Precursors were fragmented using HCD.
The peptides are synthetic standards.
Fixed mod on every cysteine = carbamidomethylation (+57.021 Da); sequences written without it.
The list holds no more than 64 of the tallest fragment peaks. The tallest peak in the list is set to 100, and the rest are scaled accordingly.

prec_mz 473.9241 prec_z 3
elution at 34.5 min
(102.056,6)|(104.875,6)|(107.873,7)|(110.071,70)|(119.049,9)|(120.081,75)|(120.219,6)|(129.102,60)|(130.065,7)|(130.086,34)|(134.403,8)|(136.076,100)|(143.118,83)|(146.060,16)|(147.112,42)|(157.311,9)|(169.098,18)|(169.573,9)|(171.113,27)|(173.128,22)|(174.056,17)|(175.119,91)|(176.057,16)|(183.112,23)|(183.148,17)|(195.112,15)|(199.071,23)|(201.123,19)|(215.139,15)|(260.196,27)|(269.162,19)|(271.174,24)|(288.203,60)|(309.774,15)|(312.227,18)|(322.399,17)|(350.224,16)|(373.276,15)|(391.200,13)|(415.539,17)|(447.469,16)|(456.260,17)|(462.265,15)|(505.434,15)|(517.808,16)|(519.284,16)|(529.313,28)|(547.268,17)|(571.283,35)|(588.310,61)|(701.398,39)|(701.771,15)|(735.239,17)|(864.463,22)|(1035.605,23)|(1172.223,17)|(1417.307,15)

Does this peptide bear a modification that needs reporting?
No reportable modification.

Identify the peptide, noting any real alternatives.
GLANSLYLNGELR
Confidence: very high, 99%
Not ruled out: none found

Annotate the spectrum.
102.056,E immonium
136.076,Y immonium
143.118,a2
171.113,b2
175.119,y1
271.174,y2-NH3
288.203,y2
391.200,internal YLN
456.260,y4-H2O
571.283,y5-NH3
588.310,y5
701.398,y6
864.463,y7

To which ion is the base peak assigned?
At m/z 136.076 the ion is Y immonium, which denotes the immonium ion of tyrosine.

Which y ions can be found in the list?
y1, y2, y5, y6 and y7.

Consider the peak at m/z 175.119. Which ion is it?
The ion y1 gives the peak at m/z 175.119; it corresponds to the last residue (R), charge 1+.

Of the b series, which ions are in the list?
b2.